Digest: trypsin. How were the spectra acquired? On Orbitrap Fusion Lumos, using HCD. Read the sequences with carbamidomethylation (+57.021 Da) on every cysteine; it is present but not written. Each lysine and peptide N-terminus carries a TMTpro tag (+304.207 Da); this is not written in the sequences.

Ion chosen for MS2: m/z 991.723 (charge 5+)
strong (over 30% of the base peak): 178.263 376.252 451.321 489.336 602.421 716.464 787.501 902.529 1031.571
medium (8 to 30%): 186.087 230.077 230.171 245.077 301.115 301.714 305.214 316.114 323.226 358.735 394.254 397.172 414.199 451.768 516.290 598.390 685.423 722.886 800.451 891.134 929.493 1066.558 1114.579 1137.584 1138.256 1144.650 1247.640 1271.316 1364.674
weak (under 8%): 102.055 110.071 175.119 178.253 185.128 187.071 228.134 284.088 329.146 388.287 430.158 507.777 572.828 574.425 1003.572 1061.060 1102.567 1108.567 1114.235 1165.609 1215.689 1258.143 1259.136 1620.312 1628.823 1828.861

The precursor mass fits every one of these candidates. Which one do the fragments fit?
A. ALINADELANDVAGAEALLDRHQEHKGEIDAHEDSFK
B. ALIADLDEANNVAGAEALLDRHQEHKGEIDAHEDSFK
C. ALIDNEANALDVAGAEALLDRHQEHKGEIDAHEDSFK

It's A: ALINADELANDVAGAEALLDRHQEHKGEIDAHEDSFK. Ion matches (b and y): 19 for A, 14 for B and 15 for C.

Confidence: 0.99
Ion assignments:
m/z 451.321: y1
m/z 598.390: y2
m/z 685.423: y3
m/z 800.451: y4
m/z 929.493: y5
m/z 1066.558: y6
m/z 1137.584: y7
m/z 1061.060: y13(2+)
m/z 1258.143: y16(2+)
m/z 891.134: y17(3+)
m/z 376.252: b1
m/z 489.336: b2
m/z 602.421: b3
m/z 716.464: b4
m/z 787.501: b5
m/z 902.529: b6
m/z 1031.571: b7
m/z 1144.650: b8
m/z 1215.689: b9
m/z 574.425: a3
m/z 1003.572: a7
m/z 185.128: internal LA
m/z 186.087: internal NA
m/z 187.071: internal AD
m/z 228.134: internal IN
m/z 230.077: internal ND
m/z 245.077: internal DE
m/z 301.115: internal NAD
m/z 316.114: internal ADE
m/z 329.146: internal NDV
m/z 414.199: internal INAD
m/z 430.158: internal NADE
m/z 102.055: imm E
m/z 110.071: imm H
m/z 305.214: cleaved tag